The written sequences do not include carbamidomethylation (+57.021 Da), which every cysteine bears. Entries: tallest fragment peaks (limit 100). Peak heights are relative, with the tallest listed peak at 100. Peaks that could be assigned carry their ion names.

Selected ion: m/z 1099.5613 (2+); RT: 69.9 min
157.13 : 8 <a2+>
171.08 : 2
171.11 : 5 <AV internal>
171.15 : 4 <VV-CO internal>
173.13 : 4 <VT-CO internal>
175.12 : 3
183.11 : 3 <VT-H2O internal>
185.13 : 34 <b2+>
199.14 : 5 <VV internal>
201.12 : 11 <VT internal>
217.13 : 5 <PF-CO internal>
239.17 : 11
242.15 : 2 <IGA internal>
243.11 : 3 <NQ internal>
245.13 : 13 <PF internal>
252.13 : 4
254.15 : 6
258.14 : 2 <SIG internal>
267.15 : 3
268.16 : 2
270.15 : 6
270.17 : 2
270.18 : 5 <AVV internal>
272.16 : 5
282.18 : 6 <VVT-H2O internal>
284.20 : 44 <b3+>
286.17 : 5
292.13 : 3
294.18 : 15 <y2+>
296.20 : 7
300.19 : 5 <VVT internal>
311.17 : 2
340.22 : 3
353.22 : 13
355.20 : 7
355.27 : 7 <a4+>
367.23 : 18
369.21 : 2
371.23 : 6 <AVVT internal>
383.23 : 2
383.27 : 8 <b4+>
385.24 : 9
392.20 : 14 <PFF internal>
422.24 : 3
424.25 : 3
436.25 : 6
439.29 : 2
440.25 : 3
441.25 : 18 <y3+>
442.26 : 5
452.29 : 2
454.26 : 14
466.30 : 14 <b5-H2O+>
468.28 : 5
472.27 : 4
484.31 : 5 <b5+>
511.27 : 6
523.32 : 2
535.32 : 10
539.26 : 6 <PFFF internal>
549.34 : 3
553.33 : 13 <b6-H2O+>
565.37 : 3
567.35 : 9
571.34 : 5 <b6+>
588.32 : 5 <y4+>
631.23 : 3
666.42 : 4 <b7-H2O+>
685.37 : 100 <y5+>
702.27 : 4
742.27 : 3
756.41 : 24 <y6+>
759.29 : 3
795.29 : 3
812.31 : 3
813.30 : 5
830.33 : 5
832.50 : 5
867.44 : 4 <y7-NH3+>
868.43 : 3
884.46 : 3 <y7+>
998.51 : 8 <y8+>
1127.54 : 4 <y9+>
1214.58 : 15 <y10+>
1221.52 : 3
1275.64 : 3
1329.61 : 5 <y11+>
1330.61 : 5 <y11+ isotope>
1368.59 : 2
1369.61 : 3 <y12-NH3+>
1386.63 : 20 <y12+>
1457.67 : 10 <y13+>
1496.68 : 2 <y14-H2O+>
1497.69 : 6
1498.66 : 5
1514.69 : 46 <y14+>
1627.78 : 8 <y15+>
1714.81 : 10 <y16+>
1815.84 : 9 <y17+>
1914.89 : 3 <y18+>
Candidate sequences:
1. LAVVTSIGAGDSENQAPFFFK: confident
Calculated mass: 2197.1055 Da
Precursor mass error: +1.1 ppm
Bonds covered: 18 of 20
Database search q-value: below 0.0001
Source protein: NAD(P)-binding domain-containing protein (PHATRDRAFT_42659, B7FP35)
Location: 158-178
Precursor neutral mass: 2197.108 Da
Order not fixed by the main ion series: L1-A2, F20-K21

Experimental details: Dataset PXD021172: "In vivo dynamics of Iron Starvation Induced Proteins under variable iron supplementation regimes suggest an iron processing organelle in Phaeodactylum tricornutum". Sampled organism(s): Phaeodactylum tricornutum. Sample details: material: cells. The proteins had been digested by trypsin. The peptides were measured on Q Exactive Plus.